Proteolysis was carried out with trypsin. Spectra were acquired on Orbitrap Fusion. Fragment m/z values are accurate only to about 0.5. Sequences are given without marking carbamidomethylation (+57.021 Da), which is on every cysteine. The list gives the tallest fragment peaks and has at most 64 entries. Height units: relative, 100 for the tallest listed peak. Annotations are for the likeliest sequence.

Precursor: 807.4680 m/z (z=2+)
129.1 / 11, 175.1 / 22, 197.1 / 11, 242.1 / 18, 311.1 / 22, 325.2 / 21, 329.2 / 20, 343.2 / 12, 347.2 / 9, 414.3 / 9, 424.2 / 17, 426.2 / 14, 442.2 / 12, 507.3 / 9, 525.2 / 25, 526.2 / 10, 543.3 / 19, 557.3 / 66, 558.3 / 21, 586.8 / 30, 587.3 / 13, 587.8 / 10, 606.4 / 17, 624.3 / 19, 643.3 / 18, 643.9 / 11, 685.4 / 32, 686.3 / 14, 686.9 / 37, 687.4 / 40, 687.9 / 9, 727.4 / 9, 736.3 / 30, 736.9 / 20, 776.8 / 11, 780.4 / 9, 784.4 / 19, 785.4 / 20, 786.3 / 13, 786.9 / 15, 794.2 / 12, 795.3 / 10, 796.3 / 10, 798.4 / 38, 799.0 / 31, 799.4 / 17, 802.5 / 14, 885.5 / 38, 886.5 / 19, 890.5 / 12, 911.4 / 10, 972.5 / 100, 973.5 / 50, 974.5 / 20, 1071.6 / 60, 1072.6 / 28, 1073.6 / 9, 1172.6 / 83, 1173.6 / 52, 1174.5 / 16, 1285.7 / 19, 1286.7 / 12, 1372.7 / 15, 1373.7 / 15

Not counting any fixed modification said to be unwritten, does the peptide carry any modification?
No, nothing to report.

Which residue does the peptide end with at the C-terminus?
Arginine (R)

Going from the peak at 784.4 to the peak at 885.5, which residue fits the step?
That is a gap of 101.1, so it matches threonine (T) (residue mass 101.0).

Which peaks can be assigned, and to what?
y1 +R at 175.1, y3 +GD at 347.2, y5 +PL at 557.3, y6 +K at 685.4, y7 +V at 784.4, y8 +T at 885.5, y9 +S at 972.5, y10 +V at 1071.6, y11 +T at 1172.6, y11 2+ at 586.8, y12 +L at 1285.7, y12 2+ at 643.3, y13 +S at 1372.7, y13 2+ at 687.4, y14 2+ +V at 736.3, b3 +AAV at 242.1, b4 +S at 329.2, b5 +L at 442.2, b6 +T at 543.3, b4-H2O at 311.1, b5-H2O at 424.2, b6-H2O at 525.2, b7-H2O at 624.3, b10-H2O at 911.4, a5 at 414.3, prec-H2O 2+ at 798.4, b6-H2O 13C at 526.2, y5 13C at 558.3, y6 13C at 686.3, y8 13C at 886.5, y9 13C at 973.5, y10 13C at 1072.6, y11 13C at 1173.6, y12 13C at 1286.7, y13 13C at 1373.7

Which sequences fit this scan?
- AAVSLTVSTVKPLGDR (99%)

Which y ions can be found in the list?
y1, y3, y5, y6, y7, y8, y9, y10, y11, y12, y13 and y14.